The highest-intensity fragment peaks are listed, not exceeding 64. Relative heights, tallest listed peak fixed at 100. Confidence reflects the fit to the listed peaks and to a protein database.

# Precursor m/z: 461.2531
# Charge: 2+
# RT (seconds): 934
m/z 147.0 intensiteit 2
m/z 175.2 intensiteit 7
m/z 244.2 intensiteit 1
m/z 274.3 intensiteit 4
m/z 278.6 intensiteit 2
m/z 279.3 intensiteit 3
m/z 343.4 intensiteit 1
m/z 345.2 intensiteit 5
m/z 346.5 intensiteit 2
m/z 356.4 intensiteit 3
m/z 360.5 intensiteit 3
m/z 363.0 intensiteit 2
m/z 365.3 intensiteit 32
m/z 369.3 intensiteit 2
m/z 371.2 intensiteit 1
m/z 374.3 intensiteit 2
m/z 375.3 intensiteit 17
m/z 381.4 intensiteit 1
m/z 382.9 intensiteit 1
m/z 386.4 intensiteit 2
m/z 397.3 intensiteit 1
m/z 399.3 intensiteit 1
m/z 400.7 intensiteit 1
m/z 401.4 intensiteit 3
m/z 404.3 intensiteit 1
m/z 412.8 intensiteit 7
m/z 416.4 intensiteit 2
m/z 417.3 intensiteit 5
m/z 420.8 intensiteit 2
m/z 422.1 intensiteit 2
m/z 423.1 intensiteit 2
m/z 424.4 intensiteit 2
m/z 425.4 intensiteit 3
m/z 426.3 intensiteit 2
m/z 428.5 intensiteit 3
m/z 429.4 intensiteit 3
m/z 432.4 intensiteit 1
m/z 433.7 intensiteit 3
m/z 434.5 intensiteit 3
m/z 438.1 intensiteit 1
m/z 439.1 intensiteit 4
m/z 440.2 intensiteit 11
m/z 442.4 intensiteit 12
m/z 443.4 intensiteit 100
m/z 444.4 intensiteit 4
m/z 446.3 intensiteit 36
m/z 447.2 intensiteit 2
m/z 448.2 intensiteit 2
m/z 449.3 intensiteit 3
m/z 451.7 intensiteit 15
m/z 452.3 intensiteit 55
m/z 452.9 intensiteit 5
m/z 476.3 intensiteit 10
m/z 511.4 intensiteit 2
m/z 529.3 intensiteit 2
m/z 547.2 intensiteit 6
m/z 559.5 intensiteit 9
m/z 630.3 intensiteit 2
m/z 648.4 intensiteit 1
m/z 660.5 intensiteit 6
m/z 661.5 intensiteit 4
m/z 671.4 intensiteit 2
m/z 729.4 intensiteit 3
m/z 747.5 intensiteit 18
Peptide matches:
1) SSSTLATVR [very strong, 99%]
Modified residues: none | Molecular formula: C37H68N12O15 | Calculated monoisotopic mass: 920.4927 Da | Precursor mass error: -1.2 ppm | Cleavages seen: 6 of 8
Peak annotations:
y2: 274.3
b4-H2O: 345.2
y7-H2O^2: 365.3
y3: 375.3
y4: 446.3
y4 isotope: 447.2
prec-H2O^2: 452.3
b5: 476.3
b6-H2O: 529.3
y5: 559.5
y6: 660.5
y7: 747.5

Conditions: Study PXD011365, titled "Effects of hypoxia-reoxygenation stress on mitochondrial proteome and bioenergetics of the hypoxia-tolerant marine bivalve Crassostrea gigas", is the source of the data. Species of origin: Magallana gigas. Conditions of this sample: material: gill mitochondria. The digesting enzyme was trypsin. Method used for fragmentation: CID. Fragment tolerance: 0.5 m/z.